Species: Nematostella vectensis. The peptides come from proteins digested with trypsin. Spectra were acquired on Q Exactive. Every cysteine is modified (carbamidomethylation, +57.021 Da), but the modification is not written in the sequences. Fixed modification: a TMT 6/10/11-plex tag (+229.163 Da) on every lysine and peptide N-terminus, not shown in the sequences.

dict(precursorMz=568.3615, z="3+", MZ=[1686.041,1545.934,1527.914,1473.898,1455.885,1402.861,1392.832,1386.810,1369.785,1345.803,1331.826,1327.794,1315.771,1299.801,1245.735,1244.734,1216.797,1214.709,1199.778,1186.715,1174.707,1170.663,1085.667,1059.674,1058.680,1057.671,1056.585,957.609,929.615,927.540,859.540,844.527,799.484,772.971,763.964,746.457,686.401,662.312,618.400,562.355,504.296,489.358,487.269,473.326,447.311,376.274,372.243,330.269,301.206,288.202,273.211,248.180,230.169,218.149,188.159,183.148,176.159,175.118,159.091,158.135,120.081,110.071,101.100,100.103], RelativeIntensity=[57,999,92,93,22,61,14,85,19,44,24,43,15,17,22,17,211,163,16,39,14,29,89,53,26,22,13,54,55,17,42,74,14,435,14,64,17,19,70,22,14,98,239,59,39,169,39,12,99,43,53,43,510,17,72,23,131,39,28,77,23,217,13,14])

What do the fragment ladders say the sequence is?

The neutral mass of the precursor (m/z 568.3615, 3+) is 1702.063 Da.

y series read C-terminus first; origin at water plus a proton (19.018):
y1 376.274: +357.256 = K(+229.16)
y2 489.358: +113.084 = L/I
y3 618.400: +129.042 = E
y4 746.457: +128.057 = Q
y5 859.540: +113.083 = L/I
y6 1216.797: +357.257 = K(+229.16)
y7 1331.826: +115.029 = D
y8 1402.861: +71.035 = A
MH+ - last y ion: 300.21 = A with the terminal +229.16

b ladder (N-terminus first), start = proton (1.007):
b1 301.206: +300.199 = A with the terminal +229.16
b2 372.243: +71.037 = A
b3 487.269: +115.026 = D
b4 844.527: +357.258 = K(+229.16)
b5 957.609: +113.082 = L/I
b6 1085.667: +128.058 = Q
b7 1214.709: +129.042 = E
b8 1327.794: +113.085 = L/I
Between the last b ion and the whole peptide (MH+ - H2O): 357.27 = K(+229.16)

matched_peptide = AADKLQELK; calculated_mass = 1702.060 Da. Note that the steps do not separate L from I.

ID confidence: 99%
Annotation:
376.274 → y1
489.358 → y2
618.400 → y3
746.457 → y4
859.540 → y5
1216.797 → y6
1331.826 → y7
1402.861 → y8
301.206 → b1
372.243 → b2
487.269 → b3
844.527 → b4
957.609 → b5
1085.667 → b6
1214.709 → b7
1327.794 → b8
1199.778 → y6-NH3
273.211 → a1
929.615 → a5
1057.671 → a6
1186.715 → a7
1299.801 → a8
562.355 → prec-H2O+++
230.169 → cleaved tag
1058.680 → a6 iso1